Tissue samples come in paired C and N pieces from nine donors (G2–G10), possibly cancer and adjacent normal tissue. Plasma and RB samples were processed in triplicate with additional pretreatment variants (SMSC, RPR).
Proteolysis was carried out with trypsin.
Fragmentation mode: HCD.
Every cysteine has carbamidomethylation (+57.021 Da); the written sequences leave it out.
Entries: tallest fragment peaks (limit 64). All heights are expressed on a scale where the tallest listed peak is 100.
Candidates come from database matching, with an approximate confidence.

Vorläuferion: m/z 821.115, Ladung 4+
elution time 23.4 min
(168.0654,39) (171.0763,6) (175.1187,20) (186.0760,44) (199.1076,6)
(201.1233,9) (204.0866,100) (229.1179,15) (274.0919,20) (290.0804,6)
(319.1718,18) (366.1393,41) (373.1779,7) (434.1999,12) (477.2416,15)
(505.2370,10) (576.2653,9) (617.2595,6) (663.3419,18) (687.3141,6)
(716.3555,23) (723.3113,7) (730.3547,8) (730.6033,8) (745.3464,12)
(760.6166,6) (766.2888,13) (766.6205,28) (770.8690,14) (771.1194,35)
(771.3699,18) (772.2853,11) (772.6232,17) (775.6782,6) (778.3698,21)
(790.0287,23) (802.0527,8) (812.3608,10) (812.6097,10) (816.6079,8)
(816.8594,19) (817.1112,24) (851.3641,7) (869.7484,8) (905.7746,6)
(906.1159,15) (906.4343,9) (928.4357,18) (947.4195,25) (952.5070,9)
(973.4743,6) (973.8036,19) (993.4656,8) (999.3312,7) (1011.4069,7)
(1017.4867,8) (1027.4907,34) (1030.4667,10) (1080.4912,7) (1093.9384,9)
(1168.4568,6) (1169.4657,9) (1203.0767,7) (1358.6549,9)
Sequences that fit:
1) VEECVQTSNNNISTQHSCLSSQDSVNTSR 0.90
PTMs: only the fixed ones
Formula: C127H209N43O55S2
Calculated mass: 3280.4321 Da
Cleavages seen: 10 of 28
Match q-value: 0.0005
Measured neutral mass: 3280.431 Da
Residues the ladder does not order: V1-E2, E3-V5, Q6-I12, S13-L19, S24-V25, N26-S28
Annotated peaks:
(168.0654,39)(n/a) (171.0763,6)(n/a) (175.1187,20)(y1) (186.0760,44)(n/a) (199.1076,6)(n/a)
(201.1233,9)(a2) (204.0866,100)(n/a) (229.1179,15)(b2) (274.0919,20)(n/a) (290.0804,6)(n/a)
(319.1718,18)(n/a) (366.1393,41)(n/a) (373.1779,7)(n/a) (434.1999,12)(n/a) (477.2416,15)(y4)
(505.2370,10)(n/a) (576.2653,9)(n/a) (617.2595,6)(b5) (663.3419,18)(y6) (687.3141,6)(n/a)
(716.3555,23)(n/a) (723.3113,7)(n/a) (730.3547,8)(n/a) (730.6033,8)(n/a) (745.3464,12)(n/a)
(760.6166,6)(n/a) (766.2888,13)(n/a) (766.6205,28)(n/a) (770.8690,14)(n/a) (771.1194,35)(n/a)
(771.3699,18)(n/a) (772.2853,11)(n/a) (772.6232,17)(n/a) (775.6782,6)(n/a) (778.3698,21)(y7)
(790.0287,23)(n/a) (802.0527,8)(n/a) (812.3608,10)(n/a) (812.6097,10)(n/a) (816.6079,8)(p-H2O++++)
(816.8594,19)(p-NH3++++) (817.1112,24)(p-NH3++++ M+1) (851.3641,7)(n/a) (869.7484,8)(n/a) (905.7746,6)(n/a)
(906.1159,15)(n/a) (906.4343,9)(y8) (928.4357,18)(n/a) (947.4195,25)(y17++) (952.5070,9)(n/a)
(973.4743,6)(n/a) (973.8036,19)(n/a) (993.4656,8)(y9) (999.3312,7)(n/a) (1011.4069,7)(n/a)
(1017.4867,8)(n/a) (1027.4907,34)(n/a) (1030.4667,10)(n/a) (1080.4912,7)(y10) (1093.9384,9)(n/a)
(1168.4568,6)(n/a) (1169.4657,9)(n/a) (1203.0767,7)(n/a) (1358.6549,9)(n/a)